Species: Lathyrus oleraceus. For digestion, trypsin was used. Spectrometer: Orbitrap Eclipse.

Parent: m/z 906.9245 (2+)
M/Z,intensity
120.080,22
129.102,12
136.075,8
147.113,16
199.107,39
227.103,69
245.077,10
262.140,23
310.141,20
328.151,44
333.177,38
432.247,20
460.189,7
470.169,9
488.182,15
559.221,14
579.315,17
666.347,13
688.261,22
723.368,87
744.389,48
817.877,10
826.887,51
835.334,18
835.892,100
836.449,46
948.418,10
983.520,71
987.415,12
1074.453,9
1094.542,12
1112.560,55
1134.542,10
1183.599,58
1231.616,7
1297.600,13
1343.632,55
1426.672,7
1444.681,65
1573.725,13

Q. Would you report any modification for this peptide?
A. Yes, it bears carbamidomethylation on C6.

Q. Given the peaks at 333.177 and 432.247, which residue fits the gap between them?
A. The peaks are 99.070 apart, matching valine (V) with residue mass 99.068.

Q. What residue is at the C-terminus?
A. That is lysine (K).

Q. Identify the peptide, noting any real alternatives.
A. AAPETC(+57.02)AEFLGSFVADK
Est. probability: 0.99

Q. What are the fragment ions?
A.
- y1, 147.113
- y2, 262.140
- y3, 333.177
- y4, 432.247
- y5, 579.315
- y6, 666.347
- y7, 723.368
- y8, 836.449
- y9, 983.520
- y10, 1112.560
- y11, 1183.599
- y12, 1343.632
- y13, 1444.681
- y14, 1573.725
- y15^2+, 835.892
- y1-18, 129.102
- y13-18, 1426.672
- y15-18^2+, 826.887
- internal PE-28, 199.107
- internal PE, 227.103
- internal PET-18, 310.141
- internal PET, 328.151
- internal PETC(+57.02), 488.182
- internal PETC(+57.02)A, 559.221
- internal PETC(+57.02)AE, 688.261
- immonium F, 120.080

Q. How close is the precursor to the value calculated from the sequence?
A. Calculated m/z 906.9273 implies an error of -3.1 ppm.

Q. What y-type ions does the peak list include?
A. y1, y2, y3, y4, y5, y6, y7, y8, y9, y10, y11, y12, y13, y14 and y15.

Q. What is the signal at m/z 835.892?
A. m/z 835.892, ion y15^2+, the last 15 residues (PETCAEFLGSFVADK), charge 2+.

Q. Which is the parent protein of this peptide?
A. Serine/threonine-protein kinase stn8 (KIW84_025577, A0A9D5BDA9, Pisum sativum), residues 253 to 269.